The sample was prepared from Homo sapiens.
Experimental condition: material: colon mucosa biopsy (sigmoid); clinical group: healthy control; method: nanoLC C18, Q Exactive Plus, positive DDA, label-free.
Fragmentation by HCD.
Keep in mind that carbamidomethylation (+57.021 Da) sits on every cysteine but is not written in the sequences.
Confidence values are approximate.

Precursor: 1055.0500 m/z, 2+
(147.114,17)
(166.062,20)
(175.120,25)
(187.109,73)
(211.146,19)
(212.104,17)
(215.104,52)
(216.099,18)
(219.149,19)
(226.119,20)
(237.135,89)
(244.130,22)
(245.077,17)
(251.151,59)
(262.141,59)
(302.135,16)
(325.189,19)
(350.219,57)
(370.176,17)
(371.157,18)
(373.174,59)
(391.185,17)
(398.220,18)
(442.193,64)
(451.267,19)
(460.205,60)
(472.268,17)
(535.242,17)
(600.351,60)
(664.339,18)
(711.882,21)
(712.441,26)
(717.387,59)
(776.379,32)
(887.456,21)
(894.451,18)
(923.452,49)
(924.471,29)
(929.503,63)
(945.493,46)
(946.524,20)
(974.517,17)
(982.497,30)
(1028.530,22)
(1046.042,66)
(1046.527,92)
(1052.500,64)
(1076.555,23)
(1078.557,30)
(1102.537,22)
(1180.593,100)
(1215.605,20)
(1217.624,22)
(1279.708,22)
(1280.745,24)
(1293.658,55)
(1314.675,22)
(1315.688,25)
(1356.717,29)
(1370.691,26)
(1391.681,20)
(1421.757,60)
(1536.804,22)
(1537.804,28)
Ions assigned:
147.114,y1 +K
262.141,y2 +D
391.185,y3 +E
776.379,y7
923.452,y8 +F
1052.500,y9 +E
1180.593,y10 +K
1293.658,y11 +L
1421.757,y12 +K
1536.804,y13 +D
215.104,b2 +DV
302.135,b3 +S
460.205,b5 +SA
929.503,b9
924.471,b17²⁺
244.130,y2-H2O
373.174,y3-H2O
371.157,b4-H2O
442.193,b5-H2O
1315.688,b12-H2O
187.109,a2
1046.042,prec-H2O²⁺
1046.527,prec-NH3²⁺
216.099,internal NT
245.077,internal ED
1537.804,y13 M+1
Peptide matches:
* DVSSALDKLKEFGNTLEDK (90%)
PTMs: none | Monoisotopic mass: 2108.0637 Da | Precursor mass error: +10.3 ppm | Intensity explained: 53% | From protein: Apolipoprotein C-I (APOC1, P02654) | Position in protein: 29-47 | Organism: Homo sapiens